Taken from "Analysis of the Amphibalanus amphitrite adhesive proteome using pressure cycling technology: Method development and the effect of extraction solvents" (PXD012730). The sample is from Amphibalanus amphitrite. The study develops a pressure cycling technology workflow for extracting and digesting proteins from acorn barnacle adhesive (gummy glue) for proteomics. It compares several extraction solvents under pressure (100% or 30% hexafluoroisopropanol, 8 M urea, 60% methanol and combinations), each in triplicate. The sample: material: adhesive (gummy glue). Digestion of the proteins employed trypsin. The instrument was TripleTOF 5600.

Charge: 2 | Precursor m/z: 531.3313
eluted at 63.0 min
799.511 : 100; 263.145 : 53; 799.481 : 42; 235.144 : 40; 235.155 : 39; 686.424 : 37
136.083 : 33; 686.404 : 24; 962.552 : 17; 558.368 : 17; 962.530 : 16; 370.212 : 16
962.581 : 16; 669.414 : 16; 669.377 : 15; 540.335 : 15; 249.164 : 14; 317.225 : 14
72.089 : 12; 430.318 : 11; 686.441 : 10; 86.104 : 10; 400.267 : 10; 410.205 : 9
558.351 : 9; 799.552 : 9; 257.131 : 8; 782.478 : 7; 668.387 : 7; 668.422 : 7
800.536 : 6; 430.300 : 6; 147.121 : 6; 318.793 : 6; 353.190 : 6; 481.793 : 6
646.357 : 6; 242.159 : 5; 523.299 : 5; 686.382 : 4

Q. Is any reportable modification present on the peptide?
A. The answer is no.

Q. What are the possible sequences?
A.
#1 VYIQQLGIK [0.99]

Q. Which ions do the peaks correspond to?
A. 799.511 is y7, 263.145 is b2, 235.144 is a2, 686.424 is y6, 558.368 is y5, 370.212 is int. IQQ, 962.581 is y8, 669.414 is y6-17, 317.225 is y3, 400.267 is y7^2, 257.131 is int. QQ, 782.478 is y7-17, 430.300 is y4, 481.793 is y8^2